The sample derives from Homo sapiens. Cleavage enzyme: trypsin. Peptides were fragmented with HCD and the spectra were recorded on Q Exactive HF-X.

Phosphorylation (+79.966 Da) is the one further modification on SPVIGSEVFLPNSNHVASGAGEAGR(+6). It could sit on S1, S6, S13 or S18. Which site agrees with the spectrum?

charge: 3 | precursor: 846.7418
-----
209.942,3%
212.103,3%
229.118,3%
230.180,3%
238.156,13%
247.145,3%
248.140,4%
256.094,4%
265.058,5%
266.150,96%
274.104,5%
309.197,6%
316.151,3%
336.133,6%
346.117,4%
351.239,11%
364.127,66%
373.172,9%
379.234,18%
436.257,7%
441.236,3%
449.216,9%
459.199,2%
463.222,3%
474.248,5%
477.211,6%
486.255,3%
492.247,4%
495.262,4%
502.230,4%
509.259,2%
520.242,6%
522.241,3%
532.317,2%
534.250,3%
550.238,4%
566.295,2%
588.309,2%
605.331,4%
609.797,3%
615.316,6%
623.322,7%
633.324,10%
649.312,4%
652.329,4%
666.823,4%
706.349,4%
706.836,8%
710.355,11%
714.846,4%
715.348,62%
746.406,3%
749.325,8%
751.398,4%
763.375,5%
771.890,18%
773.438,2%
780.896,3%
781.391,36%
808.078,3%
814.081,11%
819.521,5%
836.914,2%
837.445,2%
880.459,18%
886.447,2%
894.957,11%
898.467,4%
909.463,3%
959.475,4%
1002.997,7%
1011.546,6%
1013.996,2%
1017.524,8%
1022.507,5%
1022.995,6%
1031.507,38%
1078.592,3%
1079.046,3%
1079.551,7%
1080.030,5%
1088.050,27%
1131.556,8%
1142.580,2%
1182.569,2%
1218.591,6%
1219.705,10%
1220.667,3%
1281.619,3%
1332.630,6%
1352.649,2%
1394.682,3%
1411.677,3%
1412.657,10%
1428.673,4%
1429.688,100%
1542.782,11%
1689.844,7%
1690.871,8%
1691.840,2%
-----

The fragment evidence, b3 at 364.127, y21 2+ at 1031.507 and y22 2+ at 1088.050, agrees with S1 but not with S6. S1, not S13, is consistent with b3 at 364.127, y15 2+ at 715.348 and y15 at 1429.688. With the modification on S1 there is a fit to b3 at 364.127, y15 2+ at 715.348 and y15 at 1429.688; with it on S18 there is not. Site: S1. Peptide: S(ph)PVIGSEVFLPNSNHVASGAGEAGR(+6).

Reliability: almost certain, 99%
Annotated peaks: [(1429.688, "y15"), (266.150, "b3-H3PO4"), (364.127, "b3"), (715.348, "y15 2+"), (1031.507, "y21 2+"), (781.391, "y9"), (1088.050, "y22 2+"), (771.890, "y16 2+"), (379.234, "b4-H3PO4"), (880.459, "y10"), (710.355, "y8"), (1542.782, "y16"), (814.081, "prec-H3PO4 3+"), (894.957, "y18 2+"), (1412.657, "y15-NH3"), (449.216, "a4"), (373.172, "internal GSEV"), (706.836, "y15-NH3 2+"), (1017.524, "y11"), (1131.556, "y12"), (1689.844, "y17"), (1002.997, "y20 2+"), (436.257, "b5-H3PO4"), (623.322, "y7"), (1079.551, "y22-H2O 2+ 13C"), (1022.995, "y21-NH3 2+"), (309.197, "y3"), (477.211, "b4"), (336.133, "a3"), (1332.630, "y14"), (1011.546, "b10-H3PO4"), (1218.591, "y13"), (274.104, "internal GSE"), (265.058, "b2"), (763.375, "y9-H2O"), (1022.507, "y21-H2O 2+"), (751.398, "b8-H3PO4"), (959.475, "y19 2+"), (898.467, "b9-H3PO4"), (495.262, "y5"), (666.823, "y14 2+"), (652.329, "b7-H3PO4"), (346.117, "b3-H2O"), (706.349, "y15-H2O 2+"), (256.094, "internal GSE-H2O"), (550.238, "internal PNSNH"), (1079.046, "y22-H2O 2+"), (1411.677, "y15-H2O"), (780.896, "b15-H3PO4 2+"), (229.118, "internal EV"), (316.151, "internal SEV"), (463.222, "internal SEVF"), (212.103, "internal PN"), (609.797, "y13 2+"), (247.145, "internal VF"), (909.463, "b18-H3PO4 2+"), (509.259, "y11 2+"), (836.914, "y17-NH3 2+"), (566.295, "y6"), (459.199, "b4-H2O"), (886.447, "y18-NH3 2+")]